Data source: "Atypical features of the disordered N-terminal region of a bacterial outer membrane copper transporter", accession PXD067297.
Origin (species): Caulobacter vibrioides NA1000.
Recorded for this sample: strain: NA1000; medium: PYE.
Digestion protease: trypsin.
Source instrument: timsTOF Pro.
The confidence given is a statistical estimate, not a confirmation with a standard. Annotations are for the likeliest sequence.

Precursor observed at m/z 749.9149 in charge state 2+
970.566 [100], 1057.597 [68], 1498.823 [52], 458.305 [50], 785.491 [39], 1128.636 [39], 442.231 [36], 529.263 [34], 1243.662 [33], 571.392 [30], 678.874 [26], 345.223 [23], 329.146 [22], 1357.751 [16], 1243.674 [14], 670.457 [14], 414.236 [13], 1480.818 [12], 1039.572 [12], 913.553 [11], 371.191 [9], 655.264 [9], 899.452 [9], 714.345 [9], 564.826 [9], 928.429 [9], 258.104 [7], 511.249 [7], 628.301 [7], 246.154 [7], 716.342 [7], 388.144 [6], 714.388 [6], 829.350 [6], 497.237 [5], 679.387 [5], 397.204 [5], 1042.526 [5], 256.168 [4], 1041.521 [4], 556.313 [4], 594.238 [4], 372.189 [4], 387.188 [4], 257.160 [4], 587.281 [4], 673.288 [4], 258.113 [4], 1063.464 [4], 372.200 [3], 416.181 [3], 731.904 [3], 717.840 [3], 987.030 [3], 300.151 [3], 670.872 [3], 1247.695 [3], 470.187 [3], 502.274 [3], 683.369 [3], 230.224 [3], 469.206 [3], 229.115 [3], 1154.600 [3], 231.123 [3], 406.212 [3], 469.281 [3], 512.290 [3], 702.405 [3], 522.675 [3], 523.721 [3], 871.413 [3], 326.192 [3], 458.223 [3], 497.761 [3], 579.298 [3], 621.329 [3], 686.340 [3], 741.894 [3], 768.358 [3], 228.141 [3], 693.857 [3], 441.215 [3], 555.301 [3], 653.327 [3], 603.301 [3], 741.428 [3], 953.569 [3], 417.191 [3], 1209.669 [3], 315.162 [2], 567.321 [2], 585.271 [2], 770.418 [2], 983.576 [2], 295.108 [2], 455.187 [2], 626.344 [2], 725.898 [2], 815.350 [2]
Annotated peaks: 246.154 y(2) +AR, 345.223 y(3) +V, 458.305 y(4) +L, 571.392 y(5) +I, 670.457 y(6) +V, 785.491 y(7) +D, 913.553 y(8) +Q, 970.566 y(9) +G, 1057.597 y(10) +S, 1128.636 y(11) +A, 564.826 y(11)²⁺, 1243.662 y(12) +D, 678.874 y(13)²⁺ +I, 714.388 y(14)²⁺ +A, 256.168 b(3) +AAI, 371.191 b(4) +D, 442.231 b(5) +A, 529.263 b(6) +S, 714.345 b(8) +GQ, 928.429 b(10) +DV, 1041.521 b(11) +I, 1154.600 b(12) +L, 1039.572 y(10)-H2O, 556.313 y(11)-NH3²⁺, 511.249 b(6)-H2O, 414.236 a(5), 1498.823 p, 387.188 int IDAS, 388.144 int SGQD, 1042.526 b(11) isotope
Match: AAIDASGQDVILVAR
Estimated probability: 99%
Alternatives: -
Modifications: none
Chemical formula: C64H111N19O22
Error: +0.1 ppm
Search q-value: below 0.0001
Protein match: PEP phosphonomutase related enzyme (CCNA_01980, A0A0H3CAU0)
Species: Caulobacter vibrioides
Neutral mass: 1497.815 Da